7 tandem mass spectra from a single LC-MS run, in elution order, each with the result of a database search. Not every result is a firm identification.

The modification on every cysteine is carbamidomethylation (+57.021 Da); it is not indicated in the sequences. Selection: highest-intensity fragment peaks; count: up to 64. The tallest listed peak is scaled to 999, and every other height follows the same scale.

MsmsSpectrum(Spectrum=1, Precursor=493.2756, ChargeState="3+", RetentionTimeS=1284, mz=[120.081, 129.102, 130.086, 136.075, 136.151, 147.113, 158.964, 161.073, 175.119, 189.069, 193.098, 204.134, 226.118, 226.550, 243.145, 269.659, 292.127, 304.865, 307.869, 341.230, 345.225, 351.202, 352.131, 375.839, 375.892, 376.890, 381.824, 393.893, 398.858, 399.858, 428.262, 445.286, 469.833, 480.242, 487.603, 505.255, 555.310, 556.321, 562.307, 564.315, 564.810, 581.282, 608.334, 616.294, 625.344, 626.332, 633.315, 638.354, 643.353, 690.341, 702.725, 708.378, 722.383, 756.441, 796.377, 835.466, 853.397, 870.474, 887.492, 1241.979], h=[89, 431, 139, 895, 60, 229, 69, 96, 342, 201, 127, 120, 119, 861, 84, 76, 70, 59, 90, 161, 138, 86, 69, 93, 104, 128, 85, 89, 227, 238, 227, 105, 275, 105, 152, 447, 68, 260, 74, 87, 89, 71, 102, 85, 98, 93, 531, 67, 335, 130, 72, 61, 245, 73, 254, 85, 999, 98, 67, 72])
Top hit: RALSQSLNKEFGK
Chance of being right: 99%
Explained intensity: 31%; Cleavages seen: 10 of 12; Precursor neutral mass: 1476.805 Da
Peaks accounted for:
Imm-F: 120.081
y1-H2O: 129.102
y1-NH3: 130.086
y1: 147.113
y2: 204.134
b5-H2O 2+: 269.659
b3: 341.230
y3: 351.202
b4: 428.262
y4: 480.242
parent-NH3 3+: 487.603
b10-H2O 2+: 555.310
b5: 556.321
b10 2+: 564.315
y5: 608.334
b6-H2O: 625.344
b6-NH3: 626.332
b6: 643.353
y6: 722.383
b7: 756.441
y7: 835.466
b8: 870.474
Likely co-fragmented peptide: MGYQCAVR [z=2] - y1 175.119, b2 189.069, y3 345.225, b3 352.131, y4 505.255, y5 633.315, y6 796.377, y7 853.397

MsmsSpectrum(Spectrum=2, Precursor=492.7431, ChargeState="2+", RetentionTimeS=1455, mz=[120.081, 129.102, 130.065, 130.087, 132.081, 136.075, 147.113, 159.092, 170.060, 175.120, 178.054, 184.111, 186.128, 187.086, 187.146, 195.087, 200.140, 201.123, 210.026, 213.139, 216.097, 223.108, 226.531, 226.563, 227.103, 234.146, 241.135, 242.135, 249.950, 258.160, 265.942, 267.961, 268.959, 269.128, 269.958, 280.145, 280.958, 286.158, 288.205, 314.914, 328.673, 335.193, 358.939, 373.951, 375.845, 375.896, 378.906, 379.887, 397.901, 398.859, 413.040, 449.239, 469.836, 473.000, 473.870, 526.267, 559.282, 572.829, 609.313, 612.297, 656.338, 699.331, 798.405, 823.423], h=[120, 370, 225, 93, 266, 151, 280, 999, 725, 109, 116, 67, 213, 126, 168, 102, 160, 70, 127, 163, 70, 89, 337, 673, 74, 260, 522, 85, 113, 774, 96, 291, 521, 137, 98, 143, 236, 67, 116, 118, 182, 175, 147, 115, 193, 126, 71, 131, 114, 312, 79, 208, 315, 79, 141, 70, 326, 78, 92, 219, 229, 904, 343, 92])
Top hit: WVSYNTSK
Chance of being right: 99%
Explained intensity: 34%; Cleavages seen: 7 of 7; Precursor neutral mass: 983.472 Da
Peaks accounted for:
y1-H2O: 129.102
y1-NH3: 130.087
Imm-Y: 136.075
y1: 147.113
Imm-W: 159.092
y2: 234.146
a2: 258.160
b2: 286.158
y3: 335.193
y4: 449.239
y5: 612.297
y6: 699.331
y7: 798.405

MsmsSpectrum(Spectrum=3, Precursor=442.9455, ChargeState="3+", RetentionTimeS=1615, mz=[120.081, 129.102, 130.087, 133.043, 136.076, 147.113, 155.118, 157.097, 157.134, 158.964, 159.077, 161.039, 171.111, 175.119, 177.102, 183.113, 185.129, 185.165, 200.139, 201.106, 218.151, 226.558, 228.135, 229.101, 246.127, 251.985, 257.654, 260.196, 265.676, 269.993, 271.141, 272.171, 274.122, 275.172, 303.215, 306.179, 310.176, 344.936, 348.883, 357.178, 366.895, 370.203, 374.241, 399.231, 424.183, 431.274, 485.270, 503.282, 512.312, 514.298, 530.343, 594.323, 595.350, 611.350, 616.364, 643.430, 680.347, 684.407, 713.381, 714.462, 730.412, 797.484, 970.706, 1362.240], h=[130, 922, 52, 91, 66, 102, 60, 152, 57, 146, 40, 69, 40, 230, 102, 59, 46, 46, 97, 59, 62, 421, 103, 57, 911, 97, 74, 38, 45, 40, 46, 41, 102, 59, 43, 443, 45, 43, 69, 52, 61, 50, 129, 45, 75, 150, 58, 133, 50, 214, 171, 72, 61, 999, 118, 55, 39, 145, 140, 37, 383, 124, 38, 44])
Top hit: IRELTALVQKR
Chance of being right: 90%
Explained intensity: 13%; Cleavages seen: 8 of 10; Precursor neutral mass: 1325.815 Da
Peaks accounted for:
y1: 175.119
y4 2+: 265.676
y2: 303.215
b3: 399.231
y3: 431.274
b4: 512.312
y4: 530.343
b5-H2O: 595.350
y5: 643.430
b6: 684.407
y6: 714.462
b7: 797.484

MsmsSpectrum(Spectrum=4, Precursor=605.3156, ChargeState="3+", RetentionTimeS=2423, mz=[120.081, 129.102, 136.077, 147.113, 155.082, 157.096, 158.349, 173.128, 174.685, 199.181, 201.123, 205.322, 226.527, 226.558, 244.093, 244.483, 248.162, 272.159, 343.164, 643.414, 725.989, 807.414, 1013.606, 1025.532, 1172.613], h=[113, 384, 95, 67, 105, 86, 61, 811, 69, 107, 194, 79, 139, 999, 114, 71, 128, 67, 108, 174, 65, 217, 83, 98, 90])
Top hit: SLGADVVFNYKKEDTK
Chance of being right: 90%
Explained intensity: 53%; Cleavages seen: 5 of 15; Precursor neutral mass: 1812.925 Da
Peaks accounted for:
Imm-F: 120.081
y1-H2O: 129.102
Imm-Y: 136.077
y1: 147.113
a2: 173.128
b2: 201.123
int. GAD: 244.093
y2: 248.162
int. GADV: 343.164
y14 2+: 807.414
y8: 1025.532
y9: 1172.613

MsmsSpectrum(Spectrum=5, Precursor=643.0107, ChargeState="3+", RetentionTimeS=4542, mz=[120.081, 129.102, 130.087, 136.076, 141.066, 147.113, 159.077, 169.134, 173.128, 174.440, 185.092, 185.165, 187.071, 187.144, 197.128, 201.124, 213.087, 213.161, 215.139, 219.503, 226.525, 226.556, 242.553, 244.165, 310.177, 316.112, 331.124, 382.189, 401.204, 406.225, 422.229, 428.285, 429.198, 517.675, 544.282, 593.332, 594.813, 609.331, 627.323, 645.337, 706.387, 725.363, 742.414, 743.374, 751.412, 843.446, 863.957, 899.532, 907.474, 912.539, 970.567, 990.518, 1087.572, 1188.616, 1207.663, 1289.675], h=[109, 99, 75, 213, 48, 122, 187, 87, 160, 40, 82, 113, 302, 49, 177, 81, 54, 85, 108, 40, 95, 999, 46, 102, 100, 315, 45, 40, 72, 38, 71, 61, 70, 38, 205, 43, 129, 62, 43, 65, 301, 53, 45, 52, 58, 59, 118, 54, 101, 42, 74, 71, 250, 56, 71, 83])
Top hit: LSGGEYIALERLESVYK
Chance of being right: 90%
Explained intensity: 19%; Cleavages seen: 6 of 16; Precursor neutral mass: 1926.010 Da
Peaks accounted for:
y1-H2O: 129.102
y1-NH3: 130.087
Imm-Y: 136.076
y1: 147.113
a2: 173.128
b2: 201.124
y2: 310.177
y12 2+: 742.414
y15 2+: 863.957
y16 2+: 907.474
y10: 1207.663
Likely co-fragmented peptide: DAEIVITTPFHPGYLTR [z=3] - b2 187.071, b3 316.112, b4 429.198, y6 706.387, b8 843.446, y8 990.518, b10 1087.572, y10 1188.616, y11 1289.675

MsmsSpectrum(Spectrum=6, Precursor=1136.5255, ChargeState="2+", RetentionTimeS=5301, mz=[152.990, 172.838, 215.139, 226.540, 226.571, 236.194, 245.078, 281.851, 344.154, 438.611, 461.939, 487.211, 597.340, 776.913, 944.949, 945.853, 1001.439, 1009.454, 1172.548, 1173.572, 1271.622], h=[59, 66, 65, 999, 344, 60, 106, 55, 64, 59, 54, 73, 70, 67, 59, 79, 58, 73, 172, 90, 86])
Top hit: EIDEVNDWVYDTVNNGVYK
Chance of being right: 60%
Precursor neutral mass: 2271.036 Da
Peaks accounted for:
a2: 215.139
b4: 487.211
b8: 1001.439
y10: 1172.548
y11: 1271.622

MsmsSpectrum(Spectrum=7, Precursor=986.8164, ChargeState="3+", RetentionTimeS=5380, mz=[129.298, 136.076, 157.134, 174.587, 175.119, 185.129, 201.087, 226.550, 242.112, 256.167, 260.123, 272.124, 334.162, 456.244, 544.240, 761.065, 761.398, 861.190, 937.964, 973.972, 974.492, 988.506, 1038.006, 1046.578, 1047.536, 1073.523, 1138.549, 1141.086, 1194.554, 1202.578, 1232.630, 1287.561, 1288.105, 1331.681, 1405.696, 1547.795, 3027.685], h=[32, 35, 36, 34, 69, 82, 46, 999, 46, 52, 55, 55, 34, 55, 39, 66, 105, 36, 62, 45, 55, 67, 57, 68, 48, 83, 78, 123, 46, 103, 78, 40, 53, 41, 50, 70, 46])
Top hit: ALAEAVEEAEAGGASAAEVGKVESEWLER
Chance of being right: 90%
Explained intensity: 25%; Cleavages seen: 10 of 28; Precursor neutral mass: 2957.427 Da
Peaks accounted for:
a2: 157.134
y1: 175.119
b2: 185.129
b3: 256.167
int. AEA: 272.124
b5: 456.244
y18 2+: 937.964
y20 2+: 1038.006
y21 2+: 1073.523
y23 2+: 1202.578
y10: 1232.630
y11: 1331.681

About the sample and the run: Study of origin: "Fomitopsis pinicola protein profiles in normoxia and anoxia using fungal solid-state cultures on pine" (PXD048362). The sample material stems from Fomitopsis pinicola. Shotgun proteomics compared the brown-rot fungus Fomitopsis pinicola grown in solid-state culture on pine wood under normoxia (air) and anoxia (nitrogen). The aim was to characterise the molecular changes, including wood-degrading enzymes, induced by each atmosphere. The proteins had been digested by trypsin. What were the spectra measured on? Orbitrap Exploris 480.